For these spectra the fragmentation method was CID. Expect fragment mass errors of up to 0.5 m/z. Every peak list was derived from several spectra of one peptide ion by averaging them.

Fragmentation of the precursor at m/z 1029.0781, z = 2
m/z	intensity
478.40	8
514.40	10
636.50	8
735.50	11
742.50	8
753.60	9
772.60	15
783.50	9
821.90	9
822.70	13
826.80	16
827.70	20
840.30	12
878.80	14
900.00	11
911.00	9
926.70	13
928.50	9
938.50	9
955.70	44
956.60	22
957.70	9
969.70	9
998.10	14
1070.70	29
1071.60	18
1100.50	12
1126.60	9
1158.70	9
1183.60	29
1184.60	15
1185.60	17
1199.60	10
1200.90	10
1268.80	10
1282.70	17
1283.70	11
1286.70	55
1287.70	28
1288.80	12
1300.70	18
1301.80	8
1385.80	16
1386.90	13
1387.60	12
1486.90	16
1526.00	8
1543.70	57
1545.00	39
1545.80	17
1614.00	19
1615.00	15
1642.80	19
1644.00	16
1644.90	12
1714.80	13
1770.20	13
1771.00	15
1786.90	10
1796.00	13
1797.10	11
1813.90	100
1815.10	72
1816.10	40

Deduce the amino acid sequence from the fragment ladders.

In neutral form, the 2+ precursor at m/z 1029.0781 has a mass of 2056.142 Da.

y ions read from the C-terminal end; the starting point is water plus a proton (19.018):
y 826.80: +807.78 = a gap that this step does not resolve
y 955.70: +128.90 = E
y 1070.70: +115.00 = D
y 1185.60: +114.90 = D
y 1286.70: +101.10 = T
y 1385.80: +99.10 = V
y 1486.90: +101.10 = T
y 1543.70: +56.80 = G
y 1642.80: +99.10 = V
Step from the last y ion to MH+: 414.35 = a gap that this step does not resolve

Start at 1.007 (a proton) and follow the b series from the N-terminus:
b 514.40: +513.39 = a gap that this step does not resolve
b 1387.60: +873.20 = a gap that this step does not resolve
b 1614.00: +226.40 = a gap that fits E + P, or L/I + L/I (order open)
b 1714.80: +100.80 = T
b 1813.90: +99.10 = V
Taking water and the last b ion from MH+ leaves 225.24 = a gap that fits K/Q + P (order open)

The complement of y 826.80 lies 156.24 from b 1387.60: R

Partial sequence: <gap 414.35>VGTVTDDER<gap 226.40>TV<gap 225.24>.

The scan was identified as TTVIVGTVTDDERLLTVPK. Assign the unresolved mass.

TTVI weighs 414.248, for the gap of 414.35.
LL weighs 226.168, for the gap of 226.40.
PK weighs 225.148, for the gap of 225.24.
The whole peptide comes to 2056.142 Da, against 2056.142 measured.

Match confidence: 0.99
What each peak is: b17 1813.90, b17 isotope 1815.10, y14 1543.70, y11 1286.70, y8 955.70, y9 1070.70, y11 isotope 1287.70, y8 isotope 956.60, b15 1614.00, y15 1642.80, y9 isotope 1071.60, y10 1185.60, y13 1486.90, y7 826.80, y15 isotope 1644.00, y12 1385.80, b15 isotope 1615.00, y14++ 772.60, y16++ 878.80, b17-H2O 1796.00, y12 isotope 1386.90, b16 1714.80, b13 1387.60, b17-H2O isotope 1797.10, b5 514.40, y11-H2O 1268.80, b10-H2O or y18-H2O++ 969.70, b8-H2O 753.60, y15++ 821.90